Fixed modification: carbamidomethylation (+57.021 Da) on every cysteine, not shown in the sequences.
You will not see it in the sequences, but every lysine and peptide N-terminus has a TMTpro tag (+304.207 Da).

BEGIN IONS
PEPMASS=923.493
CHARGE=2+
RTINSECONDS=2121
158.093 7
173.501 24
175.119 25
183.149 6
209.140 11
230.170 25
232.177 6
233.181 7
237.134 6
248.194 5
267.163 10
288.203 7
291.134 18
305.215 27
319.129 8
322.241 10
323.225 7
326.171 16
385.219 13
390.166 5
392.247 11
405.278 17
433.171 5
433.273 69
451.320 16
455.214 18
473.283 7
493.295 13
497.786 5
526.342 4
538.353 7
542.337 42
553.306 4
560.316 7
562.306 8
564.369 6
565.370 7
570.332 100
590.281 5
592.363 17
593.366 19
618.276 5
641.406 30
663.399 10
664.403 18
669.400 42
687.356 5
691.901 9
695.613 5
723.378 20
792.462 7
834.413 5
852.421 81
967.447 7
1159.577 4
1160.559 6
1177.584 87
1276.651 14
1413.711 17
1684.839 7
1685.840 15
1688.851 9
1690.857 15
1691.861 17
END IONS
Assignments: y1-NH3 (158.093); y1 (175.119); HV-CO internal (209.140); HV internal (237.134); y2 (288.203); cleaved tag (305.215); PLD internal (326.171); y3-NH3 (385.219); a1 (405.278); b1 (433.273); PLDE internal (455.214); y4 (473.283); b6++ (497.786); a2 (542.337); b2-NH3 (553.306); y5 (560.316); b7++ (562.306); b2 (570.332); PLDEY internal (618.276); a3 (641.406); b3 (669.400); b9++ (687.356); y6 (723.378); y7-H2O (834.413); y7 (852.421); y8 (967.447); y10-H2O (1159.577); y10-NH3 (1160.559); y10 (1177.584); y11 (1276.651); y12 (1413.711)
Suggested sequence: QHVPLDEYSANLR
How sure: very high
Monoisotopic mass: 1844.9706 Da; Explained intensity: 67%; Backbone bonds with an ion: 10 of 12; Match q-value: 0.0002; Source protein: Isoamyl acetate-hydrolyzing esterase 1 homolog (Iah1, Q711G3); Location: 100-112; Species: Rattus norvegicus; Precursor neutral mass: 1844.971 Da; Residues whose order the peaks leave open: P4-L5, A10-N11

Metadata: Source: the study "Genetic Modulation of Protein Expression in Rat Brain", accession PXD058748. The sample material stems from Rattus norvegicus. The sample: material: whole brain. The sample was digested using trypsin. Spectra from Orbitrap Fusion, fragmentation method HCD.